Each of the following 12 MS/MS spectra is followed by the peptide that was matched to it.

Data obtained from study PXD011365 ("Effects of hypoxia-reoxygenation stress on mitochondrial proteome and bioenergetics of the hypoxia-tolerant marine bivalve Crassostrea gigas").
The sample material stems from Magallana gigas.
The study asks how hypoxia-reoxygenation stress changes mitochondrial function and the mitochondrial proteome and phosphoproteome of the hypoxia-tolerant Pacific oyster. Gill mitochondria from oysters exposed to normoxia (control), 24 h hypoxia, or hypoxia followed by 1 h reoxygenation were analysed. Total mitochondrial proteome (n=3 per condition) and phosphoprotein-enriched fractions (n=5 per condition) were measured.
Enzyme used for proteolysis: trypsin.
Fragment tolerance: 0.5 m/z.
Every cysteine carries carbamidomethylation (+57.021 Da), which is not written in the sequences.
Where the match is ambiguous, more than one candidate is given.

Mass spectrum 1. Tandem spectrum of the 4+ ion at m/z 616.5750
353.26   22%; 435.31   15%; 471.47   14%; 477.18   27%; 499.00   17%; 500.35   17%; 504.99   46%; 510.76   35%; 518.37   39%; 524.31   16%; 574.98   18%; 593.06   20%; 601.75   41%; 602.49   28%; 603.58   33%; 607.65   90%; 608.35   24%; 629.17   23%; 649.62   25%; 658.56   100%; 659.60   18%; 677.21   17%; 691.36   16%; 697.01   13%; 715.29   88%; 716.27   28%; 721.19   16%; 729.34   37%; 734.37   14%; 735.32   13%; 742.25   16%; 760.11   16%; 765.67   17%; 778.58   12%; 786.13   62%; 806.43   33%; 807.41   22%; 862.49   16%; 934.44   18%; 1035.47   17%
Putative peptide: QLMGIHGLIPAAIITQDQQMER (90%)
Marked peaks: 435.31 is y3, 691.36 is y5, 806.43 is y6, 934.44 is y7, 1035.47 is y8, 518.37 is y8++, 574.98 is y9++, 601.75 is b12++, 658.56 is b13++, 715.29 is b14++, 765.67 is b15++, 593.06 is b12-H2O++, 649.62 is b13-H2O++

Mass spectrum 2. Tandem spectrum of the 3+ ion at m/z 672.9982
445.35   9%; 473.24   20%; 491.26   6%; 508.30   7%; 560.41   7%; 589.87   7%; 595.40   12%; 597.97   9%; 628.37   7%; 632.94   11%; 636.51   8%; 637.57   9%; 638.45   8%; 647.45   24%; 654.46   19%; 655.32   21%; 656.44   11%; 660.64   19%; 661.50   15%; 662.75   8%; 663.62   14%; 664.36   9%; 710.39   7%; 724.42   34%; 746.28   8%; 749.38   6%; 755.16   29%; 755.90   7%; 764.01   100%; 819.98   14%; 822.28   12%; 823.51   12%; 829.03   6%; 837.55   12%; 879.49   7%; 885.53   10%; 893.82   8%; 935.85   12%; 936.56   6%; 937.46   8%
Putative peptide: ETLFPYAEENVESFLTK (99%)
Marked peaks: 508.30 is y4, 595.40 is y5, 724.42 is y6, 823.51 is y7, 937.46 is y8, 764.01 is y13++, 837.55 is y14++, 491.26 is b4, 597.97 is b10++, 647.45 is b11++, 473.24 is b4-H2O, 819.98 is b14-H2O++

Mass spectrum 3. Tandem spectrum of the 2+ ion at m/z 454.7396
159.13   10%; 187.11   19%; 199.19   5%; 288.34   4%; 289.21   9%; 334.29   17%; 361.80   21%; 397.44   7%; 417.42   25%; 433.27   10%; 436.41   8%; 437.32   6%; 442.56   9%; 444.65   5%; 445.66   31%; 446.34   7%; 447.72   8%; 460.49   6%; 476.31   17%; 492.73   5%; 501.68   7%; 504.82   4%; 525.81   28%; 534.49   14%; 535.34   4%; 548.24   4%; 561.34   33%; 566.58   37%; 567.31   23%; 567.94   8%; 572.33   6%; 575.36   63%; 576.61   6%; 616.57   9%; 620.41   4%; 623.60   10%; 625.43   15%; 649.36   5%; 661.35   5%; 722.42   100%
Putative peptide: DAFVDLTK (99%)
Marked peaks: 476.31 is y4, 575.36 is y5, 288.34 is y5++, 722.42 is y6, 361.80 is y6++, 397.44 is y7++, 187.11 is b2, 334.29 is b3, 433.27 is b4, 548.24 is b5, 661.35 is b6, 159.13 is a2, 445.66 is precursor-H2O++

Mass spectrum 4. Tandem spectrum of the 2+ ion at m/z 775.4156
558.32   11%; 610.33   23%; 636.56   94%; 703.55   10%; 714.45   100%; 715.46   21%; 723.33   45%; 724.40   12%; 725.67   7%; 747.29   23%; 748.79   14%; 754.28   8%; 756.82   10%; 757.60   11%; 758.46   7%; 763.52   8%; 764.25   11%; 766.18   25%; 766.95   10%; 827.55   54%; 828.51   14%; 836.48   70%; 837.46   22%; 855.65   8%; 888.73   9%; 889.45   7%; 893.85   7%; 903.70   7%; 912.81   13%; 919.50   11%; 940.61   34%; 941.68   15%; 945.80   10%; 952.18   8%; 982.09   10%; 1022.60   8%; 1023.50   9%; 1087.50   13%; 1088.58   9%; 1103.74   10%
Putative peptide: YDPAYLLPSQIAAK (90%)
Marked peaks: 714.45 is y7, 827.55 is y8, 940.61 is y9, 1103.74 is y10, 636.56 is y12++, 610.33 is b5, 723.33 is b6, 836.48 is b7, 715.46 is y7 13C, 724.40 is b6 13C, 828.51 is y8 13C, 837.46 is b7 13C, 941.68 is y9 13C

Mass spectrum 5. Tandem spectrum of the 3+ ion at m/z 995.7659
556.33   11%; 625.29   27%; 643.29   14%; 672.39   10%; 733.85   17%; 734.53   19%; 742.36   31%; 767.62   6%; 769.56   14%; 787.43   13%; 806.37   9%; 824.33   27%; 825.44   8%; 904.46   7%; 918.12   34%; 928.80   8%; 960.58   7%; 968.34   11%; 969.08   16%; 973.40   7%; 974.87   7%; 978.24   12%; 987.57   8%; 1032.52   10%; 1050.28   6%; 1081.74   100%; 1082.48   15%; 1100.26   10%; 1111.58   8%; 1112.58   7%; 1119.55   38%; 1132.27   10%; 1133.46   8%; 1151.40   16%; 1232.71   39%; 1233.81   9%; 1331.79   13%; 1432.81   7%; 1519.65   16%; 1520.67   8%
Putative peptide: GYDEEETPETPEAAPEEPQVDPEEAAR (90%)
Marked peaks: 672.39 is y6, 787.43 is y7, 1111.58 is y10, 556.33 is y10++, 733.85 is y13++, 769.56 is y14++, 918.12 is y17++, 968.34 is y18++, 1081.74 is y20++, 1132.27 is y21++, 824.33 is b7, 1151.40 is b10, 1519.65 is b14, 1100.26 is b20++, 806.37 is b7-H2O, 825.44 is b7 13C, 1112.58 is y10 13C, 1520.67 is b14 13C

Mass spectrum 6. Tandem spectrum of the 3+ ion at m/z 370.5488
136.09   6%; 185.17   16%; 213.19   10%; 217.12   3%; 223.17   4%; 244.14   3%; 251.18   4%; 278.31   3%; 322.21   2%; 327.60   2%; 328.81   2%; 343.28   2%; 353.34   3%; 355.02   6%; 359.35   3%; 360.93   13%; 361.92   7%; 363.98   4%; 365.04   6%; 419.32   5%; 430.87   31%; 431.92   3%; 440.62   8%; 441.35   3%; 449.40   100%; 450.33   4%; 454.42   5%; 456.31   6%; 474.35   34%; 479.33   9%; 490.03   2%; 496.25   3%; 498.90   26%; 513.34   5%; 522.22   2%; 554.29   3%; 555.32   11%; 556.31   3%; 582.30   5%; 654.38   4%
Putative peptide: LVNEVTGHLK (99%)
Organism: Magallana gigas
Marked peaks: 454.42 is y4, 654.38 is y6, 449.40 is y8++, 498.90 is y9++, 213.19 is b2, 456.31 is b4, 185.17 is a2, 555.32 is y5 or b5

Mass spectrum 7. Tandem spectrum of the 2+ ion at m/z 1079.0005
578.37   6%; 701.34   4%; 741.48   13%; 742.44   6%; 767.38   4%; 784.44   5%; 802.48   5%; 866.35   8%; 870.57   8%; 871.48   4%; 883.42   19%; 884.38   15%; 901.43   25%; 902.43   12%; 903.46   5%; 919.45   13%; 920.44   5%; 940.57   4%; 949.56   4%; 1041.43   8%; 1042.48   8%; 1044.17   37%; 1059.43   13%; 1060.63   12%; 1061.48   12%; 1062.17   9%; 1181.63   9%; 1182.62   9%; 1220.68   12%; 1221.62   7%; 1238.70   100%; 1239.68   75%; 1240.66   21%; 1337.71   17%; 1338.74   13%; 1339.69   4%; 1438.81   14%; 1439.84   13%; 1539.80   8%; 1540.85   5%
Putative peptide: SNDDDATTVGTPLEYGQVFK (90%)
Marked peaks: 578.37 is y5, 741.48 is y6, 870.57 is y7, 1181.63 is y10, 1238.70 is y11, 1337.71 is y12, 1438.81 is y13, 1539.80 is y14, 919.45 is b9, 1220.68 is y11-H2O, 701.34 is b7-H2O, 802.48 is b8-H2O, 901.43 is b9-H2O, 1059.43 is b11-H2O, 742.44 is y6 13C, 871.48 is y7 13C, 920.44 is b9 13C, 1182.62 is y10 13C, 1239.68 is y11 13C, 1338.74 is y12 13C, 1439.84 is y13 13C, 1540.85 is y14 13C

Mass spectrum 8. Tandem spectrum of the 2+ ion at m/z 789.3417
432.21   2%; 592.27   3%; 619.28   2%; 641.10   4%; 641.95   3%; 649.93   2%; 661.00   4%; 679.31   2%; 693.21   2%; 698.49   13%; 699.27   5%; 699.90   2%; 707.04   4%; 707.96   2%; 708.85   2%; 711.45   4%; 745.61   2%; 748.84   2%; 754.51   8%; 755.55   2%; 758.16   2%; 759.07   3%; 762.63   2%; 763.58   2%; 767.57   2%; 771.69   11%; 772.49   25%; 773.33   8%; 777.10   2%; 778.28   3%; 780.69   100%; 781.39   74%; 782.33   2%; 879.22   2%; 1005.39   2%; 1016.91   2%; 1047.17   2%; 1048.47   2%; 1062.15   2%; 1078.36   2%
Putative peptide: QEGATFNHHFENF (90%)
Marked peaks: 661.00 is y11++, 780.69 is precursor-H2O++

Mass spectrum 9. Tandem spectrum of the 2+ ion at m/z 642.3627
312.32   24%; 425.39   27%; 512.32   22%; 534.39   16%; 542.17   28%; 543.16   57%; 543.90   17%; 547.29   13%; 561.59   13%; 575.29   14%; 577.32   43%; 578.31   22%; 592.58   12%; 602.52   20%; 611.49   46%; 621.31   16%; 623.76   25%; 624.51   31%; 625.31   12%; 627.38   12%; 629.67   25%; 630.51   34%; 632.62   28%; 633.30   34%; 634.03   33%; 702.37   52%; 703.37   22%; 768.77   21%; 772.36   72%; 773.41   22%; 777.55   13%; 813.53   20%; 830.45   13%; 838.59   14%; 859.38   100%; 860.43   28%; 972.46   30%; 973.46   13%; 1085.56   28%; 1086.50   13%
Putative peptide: VVLLSPDEVANK (90%)
Marked peaks: 772.36 is y7, 859.38 is y8, 972.46 is y9, 1085.56 is y10, 312.32 is b3, 425.39 is b4, 512.32 is b5, 543.16 is y10++ or y5-NH3, 633.30 is precursor-H2O++, 773.41 is y7 13C, 860.43 is y8 13C, 973.46 is y9 13C, 1086.50 is y10 13C

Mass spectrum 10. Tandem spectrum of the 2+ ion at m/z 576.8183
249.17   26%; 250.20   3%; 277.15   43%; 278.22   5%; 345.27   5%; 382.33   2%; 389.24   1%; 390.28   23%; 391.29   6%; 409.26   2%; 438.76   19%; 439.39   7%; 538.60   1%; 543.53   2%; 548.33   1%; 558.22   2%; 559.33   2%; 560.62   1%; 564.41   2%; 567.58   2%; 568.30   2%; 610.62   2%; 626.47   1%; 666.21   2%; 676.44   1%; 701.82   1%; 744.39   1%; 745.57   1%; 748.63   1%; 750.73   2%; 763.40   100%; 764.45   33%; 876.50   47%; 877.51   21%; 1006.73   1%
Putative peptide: YLLPSGLFDK (85%) / EFLPKEYVK (15%)
Marked peaks, taking the likeliest candidate: 409.26 is y3, 763.40 is y7, 382.33 is y7++, 876.50 is y8, 438.76 is y8++, 277.15 is b2, 390.28 is b3, 744.39 is b7, 249.17 is a2, 764.45 is y7 13C, 877.51 is y8 13C

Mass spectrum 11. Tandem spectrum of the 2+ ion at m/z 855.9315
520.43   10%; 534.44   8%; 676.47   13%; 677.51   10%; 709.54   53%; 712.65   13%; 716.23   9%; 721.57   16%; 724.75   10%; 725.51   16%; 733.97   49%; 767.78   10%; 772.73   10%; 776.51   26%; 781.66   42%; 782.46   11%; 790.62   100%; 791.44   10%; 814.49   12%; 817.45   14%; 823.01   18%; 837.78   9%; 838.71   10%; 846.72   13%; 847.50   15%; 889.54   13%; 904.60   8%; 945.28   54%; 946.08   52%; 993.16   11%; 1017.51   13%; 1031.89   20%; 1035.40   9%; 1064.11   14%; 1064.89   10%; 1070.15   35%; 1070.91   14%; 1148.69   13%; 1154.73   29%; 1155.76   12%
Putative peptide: AHQLLLTEDDTDNII (90%)
Organism: Magallana gigas
Marked peaks: 1035.40 is y9, 1148.69 is y10, 676.47 is b6, 733.97 is b13++, 790.62 is b14++, 889.54 is b8-NH3

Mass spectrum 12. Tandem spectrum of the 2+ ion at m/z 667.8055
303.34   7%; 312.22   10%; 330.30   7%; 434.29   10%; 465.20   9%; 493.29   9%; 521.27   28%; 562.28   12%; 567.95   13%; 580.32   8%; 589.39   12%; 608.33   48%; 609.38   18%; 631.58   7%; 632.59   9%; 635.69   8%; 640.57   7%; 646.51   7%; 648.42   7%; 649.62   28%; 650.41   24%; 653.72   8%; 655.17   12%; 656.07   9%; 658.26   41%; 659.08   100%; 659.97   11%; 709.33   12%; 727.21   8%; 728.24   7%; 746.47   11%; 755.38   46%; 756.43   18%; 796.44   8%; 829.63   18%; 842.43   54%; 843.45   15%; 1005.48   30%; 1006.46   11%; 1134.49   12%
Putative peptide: LSEYSFSSMQR (99%)
Marked peaks: 303.34 is y2, 434.29 is y3, 521.27 is y4, 608.33 is y5, 755.38 is y6, 842.43 is y7, 1005.48 is y8, 1134.49 is y9, 567.95 is y9++, 330.30 is b3, 493.29 is b4, 580.32 is b5, 727.21 is b6, 312.22 is b3-H2O, 562.28 is b5-H2O, 709.33 is b6-H2O, 796.44 is b7-H2O, 465.20 is a4, 659.08 is precursor-H2O++, 609.38 is y5 13C, 756.43 is y6 13C, 843.45 is y7 13C, 1006.46 is y8 13C